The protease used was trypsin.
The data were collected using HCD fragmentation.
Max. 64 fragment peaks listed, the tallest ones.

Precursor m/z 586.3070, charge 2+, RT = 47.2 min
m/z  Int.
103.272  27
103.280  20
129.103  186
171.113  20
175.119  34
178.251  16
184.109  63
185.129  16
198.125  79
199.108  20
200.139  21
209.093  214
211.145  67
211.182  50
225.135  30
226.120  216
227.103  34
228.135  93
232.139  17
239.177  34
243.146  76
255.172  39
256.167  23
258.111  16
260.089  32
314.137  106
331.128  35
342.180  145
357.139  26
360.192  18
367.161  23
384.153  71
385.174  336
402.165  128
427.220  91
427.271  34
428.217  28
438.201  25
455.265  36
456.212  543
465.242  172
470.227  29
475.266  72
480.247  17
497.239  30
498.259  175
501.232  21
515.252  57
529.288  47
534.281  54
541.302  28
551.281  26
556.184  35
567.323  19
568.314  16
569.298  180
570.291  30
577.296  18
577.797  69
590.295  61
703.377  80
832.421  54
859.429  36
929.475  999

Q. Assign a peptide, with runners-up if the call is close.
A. {"NKPEIDAATGR": "99%"}

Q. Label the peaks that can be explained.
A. y1+ at 175.119 | b2-H2O+ at 225.135 | b2-NH3+ at 226.120 | y2+ at 232.139 | b2+ at 243.146 | DAA internal at 258.111 | y9++ at 465.242 | y5+ at 475.266 | y10++ at 529.288 | precursor-NH3++ at 577.797 | y6+ at 590.295 | y7+ at 703.377 | y8+ at 832.421 | y9+ at 929.475

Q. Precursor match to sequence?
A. The mass error is +0.1 ppm, as the calculated m/z is 586.3069.

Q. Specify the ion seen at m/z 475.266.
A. That peak, m/z 475.266, is y5+: the last 5 residues (AATGR), charge 1+.

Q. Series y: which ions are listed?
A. y1, y2, y5, y6, y7, y8, y9 and y10.